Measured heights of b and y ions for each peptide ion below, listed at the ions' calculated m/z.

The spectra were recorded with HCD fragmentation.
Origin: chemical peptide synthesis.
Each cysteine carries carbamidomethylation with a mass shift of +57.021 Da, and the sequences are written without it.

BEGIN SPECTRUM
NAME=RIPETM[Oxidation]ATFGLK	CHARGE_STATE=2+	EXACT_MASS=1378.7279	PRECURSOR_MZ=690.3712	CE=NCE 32
mz | I | Ion
:--- | :--- | :---
147.113 | 100 | y1
260.197 | 35 | y2
270.192 | 23 | b2
317.218 | 56 | y3
372.689 | 7 | b6^2+
408.208 | 5 | b7^2+
458.731 | 19 | b8^2+
464.287 | 35 | y4
496.288 | 20 | b4
555.779 | 5 | y10^2+
560.776 | 14 | b10^2+
565.334 | 15 | y5
597.336 | 8 | b5
617.318 | 4 | b11^2+
636.372 | 18 | y6
744.371 | 12 | b6
815.408 | 14 | b7
884.455 | 6 | y8
916.456 | 23 | b8
1063.524 | 18 | b9
1110.550 | 18 | y10
1120.546 | 58 | b10
1223.634 | 6 | y11
1233.630 | 30 | b11
END SPECTRUM

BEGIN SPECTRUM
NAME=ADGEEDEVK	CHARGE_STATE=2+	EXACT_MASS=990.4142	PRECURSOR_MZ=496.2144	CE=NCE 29
mz | I | Ion
:--- | :--- | :---
147.113 | 23 | y1
187.071 | 63 | b2
244.093 | 14 | b3
246.181 | 17 | y2
375.224 | 5 | y3
490.251 | 16 | y4
619.293 | 67 | y5
748.336 | 16 | y6
805.357 | 100 | y7
920.384 | 37 | y8
END SPECTRUM

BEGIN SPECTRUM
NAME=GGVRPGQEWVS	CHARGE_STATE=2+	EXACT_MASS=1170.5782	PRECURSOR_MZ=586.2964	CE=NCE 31
mz | I | Ion
:--- | :--- | :---
106.050 | 1 | y1
115.050 | 1 | b2
205.118 | 16 | y2
214.119 | 5 | b3
326.680 | 4 | b7^2+
370.220 | 22 | b4
391.198 | 12 | y3
391.201 | 12 | b8^2+
484.241 | 36 | b9^2+
524.294 | 2 | b6
533.775 | 21 | b10^2+
652.353 | 18 | b7
781.395 | 100 | b8
802.373 | 3 | y7
958.474 | 2 | y8
967.474 | 81 | b9
1066.543 | 3 | b10
END SPECTRUM

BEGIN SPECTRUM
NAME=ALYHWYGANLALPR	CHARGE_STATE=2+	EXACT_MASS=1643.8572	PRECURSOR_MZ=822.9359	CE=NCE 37
mz | I | Ion
:--- | :--- | :---
175.119 | 7 | y1
185.128 | 8 | b2
272.172 | 22 | y2
348.192 | 3 | b3
385.256 | 6 | y3
456.293 | 8 | y4
485.251 | 21 | b4
538.751 | 1 | b9^2+
569.377 | 5 | y5
649.344 | 9 | y11^2+
671.330 | 9 | b5
683.420 | 7 | y6
754.457 | 6 | y7
811.478 | 52 | y8
834.393 | 3 | b6
891.415 | 1 | b7
962.452 | 1 | b8
974.542 | 100 | y9
1076.495 | 3 | b9
1160.621 | 88 | y10
1189.579 | 1 | b10
1260.616 | 1 | b11
1297.680 | 15 | y11
1373.700 | 1 | b12
1460.743 | 2 | y12
END SPECTRUM

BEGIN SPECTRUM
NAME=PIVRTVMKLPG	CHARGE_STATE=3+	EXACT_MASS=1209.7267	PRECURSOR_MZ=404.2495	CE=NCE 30
mz | I | Ion
:--- | :--- | :---
173.092 | 100 | y2
211.144 | 8 | b2
286.176 | 3 | y3
333.719 | 4 | b6^2+
463.286 | 7 | b8^2+
500.802 | 5 | y9^2+
519.828 | 13 | b9^2+
557.344 | 4 | y10^2+
797.470 | 12 | b7
925.565 | 6 | b8
END SPECTRUM

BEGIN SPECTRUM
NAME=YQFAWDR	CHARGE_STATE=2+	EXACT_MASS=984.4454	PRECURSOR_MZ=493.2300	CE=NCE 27
mz | I | Ion
:--- | :--- | :---
175.119 | 7 | y1
274.135 | 1 | y4^2+
290.146 | 3 | y2
292.129 | 35 | b2
347.669 | 1 | y5^2+
411.698 | 2 | y6^2+
439.198 | 3 | b3
476.225 | 11 | y3
510.235 | 1 | b4
547.262 | 22 | y4
694.331 | 100 | y5
822.389 | 8 | y6
END SPECTRUM

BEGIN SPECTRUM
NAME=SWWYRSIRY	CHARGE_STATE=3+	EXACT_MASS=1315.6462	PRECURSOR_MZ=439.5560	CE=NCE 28
mz | I | Ion
:--- | :--- | :---
182.081 | 2 | y1
274.119 | 7 | b2
338.182 | 1 | y2
347.703 | 2 | y5^2+
429.235 | 9 | y6^2+
451.266 | 1 | y3
522.275 | 100 | y7^2+
538.298 | 1 | y4
615.314 | 14 | y8^2+
694.399 | 1 | y5
779.362 | 1 | b5
END SPECTRUM

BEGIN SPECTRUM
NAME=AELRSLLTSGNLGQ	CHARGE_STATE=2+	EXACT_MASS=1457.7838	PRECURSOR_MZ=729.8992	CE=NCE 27
mz | I | Ion
:--- | :--- | :---
147.076 | 87 | y1
201.087 | 9 | b2
204.098 | 100 | y2
314.171 | 2 | b3
317.182 | 33 | y3
431.225 | 6 | y4
442.764 | 2 | b8^2+
470.272 | 13 | b4
486.280 | 4 | b9^2+
488.246 | 21 | y5
514.790 | 3 | b10^2+
557.304 | 6 | b5
571.812 | 27 | b11^2+
575.278 | 17 | y6
628.354 | 53 | b12^2+
629.859 | 3 | y12^2+
656.865 | 11 | b13^2+
670.388 | 39 | b6
676.326 | 26 | y7
694.381 | 1 | y13^2+
783.472 | 68 | b7
789.410 | 19 | y8
884.520 | 41 | b8
902.494 | 2 | y9
971.552 | 47 | b9
989.526 | 3 | y10
1028.573 | 21 | b10
1142.616 | 69 | b11
1145.627 | 4 | y11
1255.700 | 75 | b12
1258.711 | 4 | y12
1312.722 | 53 | b13
END SPECTRUM

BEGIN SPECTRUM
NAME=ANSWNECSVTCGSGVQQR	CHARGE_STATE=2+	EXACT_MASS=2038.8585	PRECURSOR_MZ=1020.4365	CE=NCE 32
mz | I | Ion
:--- | :--- | :---
175.119 | 14 | y1
186.087 | 10 | b2
273.119 | 16 | b3
303.178 | 12 | y2
431.236 | 23 | y3
530.305 | 4 | y4
587.326 | 18 | y5
674.358 | 10 | y6
702.284 | 3 | b6
731.379 | 42 | y7
891.410 | 47 | y8
992.458 | 100 | y9
1091.526 | 27 | y10
1178.558 | 46 | y11
1338.589 | 56 | y12
1467.631 | 25 | y13
1581.674 | 29 | y14
END SPECTRUM